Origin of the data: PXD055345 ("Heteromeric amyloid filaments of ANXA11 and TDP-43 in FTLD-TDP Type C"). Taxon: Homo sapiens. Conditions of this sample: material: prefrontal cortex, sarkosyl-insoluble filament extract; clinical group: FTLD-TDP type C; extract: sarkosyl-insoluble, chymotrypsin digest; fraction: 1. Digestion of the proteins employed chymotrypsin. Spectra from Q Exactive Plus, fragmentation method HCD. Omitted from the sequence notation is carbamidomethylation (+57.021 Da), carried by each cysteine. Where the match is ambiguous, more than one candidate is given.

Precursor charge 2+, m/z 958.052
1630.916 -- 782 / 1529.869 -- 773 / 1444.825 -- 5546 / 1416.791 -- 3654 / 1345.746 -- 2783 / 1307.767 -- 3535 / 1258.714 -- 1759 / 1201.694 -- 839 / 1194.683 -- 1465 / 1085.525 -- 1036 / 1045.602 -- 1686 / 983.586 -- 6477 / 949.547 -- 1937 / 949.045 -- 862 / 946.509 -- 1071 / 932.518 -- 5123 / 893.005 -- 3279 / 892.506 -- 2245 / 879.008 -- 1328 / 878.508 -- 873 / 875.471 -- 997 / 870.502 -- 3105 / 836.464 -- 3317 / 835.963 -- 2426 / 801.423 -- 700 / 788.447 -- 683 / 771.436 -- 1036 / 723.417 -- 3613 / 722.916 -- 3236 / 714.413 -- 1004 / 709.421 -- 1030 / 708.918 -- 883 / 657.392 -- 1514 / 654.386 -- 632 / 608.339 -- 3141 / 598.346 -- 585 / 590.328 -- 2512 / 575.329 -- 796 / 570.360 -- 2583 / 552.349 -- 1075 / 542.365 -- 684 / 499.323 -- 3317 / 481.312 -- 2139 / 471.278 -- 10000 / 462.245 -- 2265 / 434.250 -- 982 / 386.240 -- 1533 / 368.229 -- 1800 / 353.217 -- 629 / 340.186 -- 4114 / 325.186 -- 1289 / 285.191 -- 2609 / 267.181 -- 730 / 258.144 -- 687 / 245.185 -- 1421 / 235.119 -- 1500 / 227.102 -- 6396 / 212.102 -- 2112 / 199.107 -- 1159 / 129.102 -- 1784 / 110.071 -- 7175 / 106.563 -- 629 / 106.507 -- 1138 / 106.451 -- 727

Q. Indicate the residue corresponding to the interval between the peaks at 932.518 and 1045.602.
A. Peak-to-peak difference 113.084; matches leucine or isoleucine (L/I), residue mass 113.084.

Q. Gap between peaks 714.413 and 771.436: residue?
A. Peak-to-peak difference 57.023; matches glycine (G), residue mass 57.021.

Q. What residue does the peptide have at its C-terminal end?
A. Leucine or isoleucine, written L/I.

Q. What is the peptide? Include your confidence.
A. KGVTIASGGVLPNIHPELL [99%]

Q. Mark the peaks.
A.
ion	m/z
y2+	245.19
y4+	471.28
y5+	608.34
y8+	932.52
y9+	1045.60
y11+	1201.69
y12+	1258.71
y13+	1345.75
y14+	1416.79
y15+	1529.87
y16+	1630.92
b3+	285.19
b4+	386.24
b5+	499.32
b6+	570.36
b7+	657.39
b8+	714.41
b9+	771.44
b10+	870.50
b11+	983.59
b13+	1194.68
b14+	1307.77
b14++	654.39
b15+	1444.83
b15++	722.92
b17++	835.96
b18++	892.51
y5-H2O+	590.33
b3-H2O+	267.18
b4-H2O+	368.23
b5-H2O+	481.31
b6-H2O+	552.35
a6+	542.37
precursor-H2O++	949.05
precursor-NH3++	949.55
internal PE-CO	199.11
internal PN	212.10
internal PE	227.10
internal HP	235.12
internal GVT	258.14
internal LPN	325.19
internal PEL	340.19
internal PNIH	462.25
H immonium	110.07
b15++ M+1	723.42
b17++ M+1	836.46
b18++ M+1	893.01